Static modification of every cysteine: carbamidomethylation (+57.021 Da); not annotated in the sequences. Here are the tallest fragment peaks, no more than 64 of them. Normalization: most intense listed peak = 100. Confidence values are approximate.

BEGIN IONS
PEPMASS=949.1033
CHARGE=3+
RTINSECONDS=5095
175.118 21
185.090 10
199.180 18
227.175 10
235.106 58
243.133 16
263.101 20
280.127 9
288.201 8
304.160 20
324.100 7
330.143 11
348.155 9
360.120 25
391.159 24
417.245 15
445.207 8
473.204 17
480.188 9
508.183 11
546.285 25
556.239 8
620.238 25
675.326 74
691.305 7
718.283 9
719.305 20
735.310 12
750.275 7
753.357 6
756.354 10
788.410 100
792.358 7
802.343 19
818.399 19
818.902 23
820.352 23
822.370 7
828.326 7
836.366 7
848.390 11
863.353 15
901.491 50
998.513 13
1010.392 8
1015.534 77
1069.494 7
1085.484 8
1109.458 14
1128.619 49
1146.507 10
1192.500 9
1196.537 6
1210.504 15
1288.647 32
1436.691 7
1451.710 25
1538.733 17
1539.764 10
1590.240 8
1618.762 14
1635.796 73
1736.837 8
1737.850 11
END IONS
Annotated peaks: 175.12 y1 +R | 304.16 y2 +E | 417.25 y3 +L | 546.29 y4 +E | 675.33 y5 +E | 788.41 y6 +I | 901.49 y7 +L | 1015.53 y8 +N | 1128.62 y9 +L | 1288.65 y10 +C | 1451.71 y11 +Y | 1538.73 y12 +S | 1635.80 y13 +P | 818.40 y13++ | 1736.84 y14 +T | 263.10 b2 +DF | 391.16 b3 +Q | 750.28 b6 +PDM(ox) | 863.35 b7 +I | 1010.39 b8 +M(ox) | 1109.46 b9 +V | 1210.50 b10 +T | 998.51 y8-NH3 | 1618.76 y13-NH3 | 1146.51 b10-CH4SO | 1192.50 b10-H2O | 235.11 a2 | 185.09 internal PS | 199.18 internal LI-CO | 227.18 internal LI | 243.13 internal IE | 324.10 internal YC | 330.14 internal M(ox)VT-H2O | 348.16 internal M(ox)VT | 360.12 internal PDM(ox) | 445.21 internal M(ox)VTP | 473.20 internal PDM(ox)I | 508.18 internal PSYC | 620.24 internal PDM(ox)IM(ox) | 719.31 internal PDM(ox)IM(ox)V | 735.31 internal PSYCLN | 818.90 y13++ isotope | 1737.85 y14 isotope
Peptide call: DFQPDM(ox)IM(ox)VTPSYCLNLIEELER
Estimated confidence: 99%
Modifications: oxidation on M6 and oxidation on M8
Theoretical neutral mass: 2844.3020 Da
Error: -4.9 ppm
Share of listed intensity explained: 84%
Bonds covered: 19 of 22
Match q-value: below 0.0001

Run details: Digestion of the proteins employed trypsin. Acquisition details: instrument Orbitrap Fusion Lumos, fragmentation HCD.